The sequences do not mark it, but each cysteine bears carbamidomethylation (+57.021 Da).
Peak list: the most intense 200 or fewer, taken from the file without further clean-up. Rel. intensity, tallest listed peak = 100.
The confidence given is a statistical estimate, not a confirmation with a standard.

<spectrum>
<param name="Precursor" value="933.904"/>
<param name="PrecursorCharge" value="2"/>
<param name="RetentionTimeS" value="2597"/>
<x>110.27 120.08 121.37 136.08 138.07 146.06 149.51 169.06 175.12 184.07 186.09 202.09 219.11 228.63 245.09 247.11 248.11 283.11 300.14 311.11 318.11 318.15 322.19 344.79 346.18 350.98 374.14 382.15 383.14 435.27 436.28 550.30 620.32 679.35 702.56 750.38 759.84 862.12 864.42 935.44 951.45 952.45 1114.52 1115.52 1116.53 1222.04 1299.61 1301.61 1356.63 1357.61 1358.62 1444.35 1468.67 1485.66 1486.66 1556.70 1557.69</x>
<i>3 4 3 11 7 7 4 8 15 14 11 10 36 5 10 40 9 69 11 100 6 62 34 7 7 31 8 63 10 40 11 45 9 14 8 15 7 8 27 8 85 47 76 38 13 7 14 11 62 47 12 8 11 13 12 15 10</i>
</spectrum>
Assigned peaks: y1 +R 175.12, y2 +F 322.19, y3 +I 435.27, y4 +D 550.30, y5 +E 679.35, y6 +A 750.38, y7 +N 864.42, y8 +S 951.45, y9 +Y 1114.52, y11 +GQ 1299.61, y12 +G 1356.63, y13 +E 1485.66, y14 +A 1556.70, b2 +M(+15.99)Y 311.11, b3 +A 382.15, b2-64 247.11, b3-64 318.15, a2 283.11, internal GQ 186.09, immonium F 120.08, immonium Y 136.08, b2-64 iso1 248.11, b3 iso1 383.14, y3 iso1 436.28, y9 iso1 1115.52, y13 iso1 1486.66
Candidate sequences:
#1 M(+15.99)YAEGGQYSNAEDIFR, probability 99%
Elemental formula: C80H115N21O29S | Calculated monoisotopic mass: 1865.7890 Da | Bond coverage: 13 of 15 | Precursor neutral mass: 1865.793 Da | Residues the ladder does not order: M1-Y2, G6-Q7

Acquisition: The sample derives from Homo sapiens. Tandem mass spectra were obtained by HCD.